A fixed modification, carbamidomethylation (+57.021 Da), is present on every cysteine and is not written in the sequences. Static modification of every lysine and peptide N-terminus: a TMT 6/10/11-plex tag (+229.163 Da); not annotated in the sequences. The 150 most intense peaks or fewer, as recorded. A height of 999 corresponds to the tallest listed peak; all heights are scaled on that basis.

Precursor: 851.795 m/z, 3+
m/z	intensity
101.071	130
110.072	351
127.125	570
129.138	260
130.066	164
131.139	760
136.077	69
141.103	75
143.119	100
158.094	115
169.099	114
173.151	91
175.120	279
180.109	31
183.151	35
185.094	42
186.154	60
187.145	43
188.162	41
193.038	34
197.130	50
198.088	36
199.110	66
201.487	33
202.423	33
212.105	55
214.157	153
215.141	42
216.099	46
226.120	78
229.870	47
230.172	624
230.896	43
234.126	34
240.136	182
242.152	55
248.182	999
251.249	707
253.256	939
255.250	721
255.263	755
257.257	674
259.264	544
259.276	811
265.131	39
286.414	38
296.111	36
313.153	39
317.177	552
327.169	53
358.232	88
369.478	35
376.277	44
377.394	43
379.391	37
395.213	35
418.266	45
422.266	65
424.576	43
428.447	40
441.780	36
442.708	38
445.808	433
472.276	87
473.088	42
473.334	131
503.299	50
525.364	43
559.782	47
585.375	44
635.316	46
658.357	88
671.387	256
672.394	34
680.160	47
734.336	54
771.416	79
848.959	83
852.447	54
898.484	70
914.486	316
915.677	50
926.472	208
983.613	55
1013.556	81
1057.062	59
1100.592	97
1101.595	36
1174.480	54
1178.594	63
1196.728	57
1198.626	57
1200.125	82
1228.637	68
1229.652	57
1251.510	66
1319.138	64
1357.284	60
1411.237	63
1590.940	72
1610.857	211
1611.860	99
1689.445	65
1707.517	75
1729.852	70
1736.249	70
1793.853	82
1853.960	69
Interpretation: QNWERPTAIQSVGWPAALSGR (probable)
Molecular formula: C111[13C]4H178N33[15N]O32
Calculated mass: 2552.3451 Da
Explained intensity: 28%
Backbone bonds with an ion: 12 of 20
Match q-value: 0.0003
Neutral mass: 2552.363 Da
Explained peaks: 101.071 is immonium Q, 127.125 is reporter, 129.138 is reporter, 131.139 is reporter, 158.094 is y1-NH3, 175.120 is y1, 230.172 is tag ion, 358.232 is b1, 472.276 is b2, 503.299 is y5, 658.357 is b3, 671.387 is y7, 672.394 is y7 isotope, 848.959 is b13++, 914.486 is y9, 926.472 is b5-NH3, 1013.556 is y10, 1100.592 is y11, 1101.595 is y11 isotope, 1228.637 is y12, 1610.857 is y16, 1611.860 is y16 isotope

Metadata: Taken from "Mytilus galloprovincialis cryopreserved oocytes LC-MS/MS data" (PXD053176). The sample originates from Mytilus galloprovincialis. Sample details: material: oocytes; multiplexed conditions: seawater control, DMSO 1.5 M, ethylene glycol 1.5 M, each cryoprotectant with flash freezing or monitored slow freezing; fraction: 8. Proteins were subjected to digestion with trypsin. Data were collected on LTQ Orbitrap Elite.